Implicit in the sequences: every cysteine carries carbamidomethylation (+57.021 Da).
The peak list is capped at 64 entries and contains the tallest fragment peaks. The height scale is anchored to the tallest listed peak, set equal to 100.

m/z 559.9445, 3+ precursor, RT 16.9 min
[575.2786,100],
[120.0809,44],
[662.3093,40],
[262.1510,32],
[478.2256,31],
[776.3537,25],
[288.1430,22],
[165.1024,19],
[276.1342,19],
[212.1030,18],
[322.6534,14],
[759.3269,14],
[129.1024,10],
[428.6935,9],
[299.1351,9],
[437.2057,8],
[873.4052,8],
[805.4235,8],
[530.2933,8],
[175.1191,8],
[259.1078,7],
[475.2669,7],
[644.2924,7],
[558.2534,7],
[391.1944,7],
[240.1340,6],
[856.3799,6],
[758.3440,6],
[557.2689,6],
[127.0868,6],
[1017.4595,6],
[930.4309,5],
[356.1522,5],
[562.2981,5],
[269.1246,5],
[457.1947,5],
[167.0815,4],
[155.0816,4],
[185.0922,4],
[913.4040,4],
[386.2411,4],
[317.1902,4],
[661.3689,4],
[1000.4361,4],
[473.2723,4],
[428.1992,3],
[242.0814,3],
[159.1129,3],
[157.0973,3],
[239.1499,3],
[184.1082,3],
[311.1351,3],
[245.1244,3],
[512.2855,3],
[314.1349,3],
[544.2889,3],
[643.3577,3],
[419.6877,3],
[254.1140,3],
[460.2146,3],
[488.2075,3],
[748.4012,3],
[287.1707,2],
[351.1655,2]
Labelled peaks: {"175.1191": "y1", "262.1510": "y2", "391.1944": "y3", "478.2256": "y4", "575.2786": "y5", "288.1430": "y5^2", "662.3093": "y6", "776.3537": "y7", "873.4052": "y8", "437.2057": "y8^2", "930.4309": "y9", "1017.4595": "y10", "276.1342": "b2", "475.2669": "b4", "562.2981": "b5", "661.3689": "b6", "748.4012": "b7", "805.4235": "b8", "245.1244": "y2-NH3", "460.2146": "y4-H2O", "557.2689": "y5-H2O", "558.2534": "y5-NH3", "322.6534": "y6-H2O^2", "758.3440": "y7-H2O", "759.3269": "y7-NH3", "856.3799": "y8-NH3", "428.1992": "y8-H2O^2", "428.6935": "y8-NH3^2", "913.4040": "y9-NH3", "1000.4361": "y10-NH3", "259.1078": "b2-NH3", "544.2889": "b5-H2O", "643.3577": "b6-H2O", "127.0868": "int. GP-CO", "155.0816": "int. GP", "157.0973": "int. SP-CO", "167.0815": "int. SP-H2O", "184.1082": "int. PN-CO", "185.0922": "int. SP", "212.1030": "int. PN", "269.1246": "int. GPN", "287.1707": "int. KAS", "299.1351": "int. PNS", "314.1349": "int. PSE", "386.2411": "int. KASV", "120.0809": "Imm-F"}
Best match: FQKASVSGPNSPSESR
Conf.: 0.99
Competing matches: none close
Modified residues: none
Mass error: -0.1 ppm
Intensity explained: 85%
Measured neutral mass: 1676.812 Da
Stretches of unproven order: F1-Q2, K3-A4

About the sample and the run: Recorded for this sample: run type: standard. Fragmentation type: HCD. The sample consists of synthetic peptides.